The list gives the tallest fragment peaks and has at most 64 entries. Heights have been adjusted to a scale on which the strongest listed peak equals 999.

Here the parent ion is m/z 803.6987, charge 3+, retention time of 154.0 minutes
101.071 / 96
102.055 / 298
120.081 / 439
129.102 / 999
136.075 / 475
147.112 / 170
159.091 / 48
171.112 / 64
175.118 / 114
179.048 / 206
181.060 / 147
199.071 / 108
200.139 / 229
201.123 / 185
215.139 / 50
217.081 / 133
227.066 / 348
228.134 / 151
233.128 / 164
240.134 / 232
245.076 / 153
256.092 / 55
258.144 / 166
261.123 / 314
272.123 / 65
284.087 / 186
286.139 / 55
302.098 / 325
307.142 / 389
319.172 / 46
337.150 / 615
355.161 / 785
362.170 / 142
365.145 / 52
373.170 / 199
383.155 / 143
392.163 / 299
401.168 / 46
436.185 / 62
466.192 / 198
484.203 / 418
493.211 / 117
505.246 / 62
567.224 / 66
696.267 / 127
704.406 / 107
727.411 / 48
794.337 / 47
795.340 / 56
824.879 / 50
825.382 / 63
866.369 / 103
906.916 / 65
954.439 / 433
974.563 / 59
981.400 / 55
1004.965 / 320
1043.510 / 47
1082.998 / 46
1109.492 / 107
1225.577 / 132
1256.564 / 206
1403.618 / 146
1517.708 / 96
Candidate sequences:
1. EDGVTPYMIFFKDGLEMEKC[+57.0215] (secure, 99%)
PTMs: carbamidomethylation on C20; Molecular formula: C107H161N23O34S3; Theoretical neutral mass: 2408.0738 Da; Mass error: +0.2 ppm; Explained intensity: 61%; Precursor neutral mass: 2408.074 Da; Stretches of unproven order: E1-D2, P6-I9, G14-L15
Ions assigned:
102.055  a(1)
120.081  immonium F
136.075  immonium Y
171.112  internal GL
179.048  y(1)
201.123  internal VT
217.081  a(2)
227.066  b(2)-H2O
233.128  internal PY-CO
240.134  internal EK-H2O
245.076  b(2)
258.144  internal EK
261.123  internal PY
272.123  internal DGV
284.087  b(3)-H2O
286.139  internal DGL
302.098  b(3)
307.142  y(2)
362.170  internal TPY
373.170  a(4)
383.155  b(4)-H2O
392.163  internal PYM
401.168  b(4)
436.185  y(3)
484.203  b(5)-H2O
493.211  internal TPYM
505.246  internal PYMI
567.224  y(4)
696.267  y(5)
866.369  y(7)
954.439  y(15)²⁺
981.400  y(8)
1004.965  y(16)²⁺
1082.998  y(18)²⁺
1109.492  y(9)
1256.564  y(10)
1403.618  y(11)

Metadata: Sample: Homo sapiens. The experiment used HCD for fragmentation.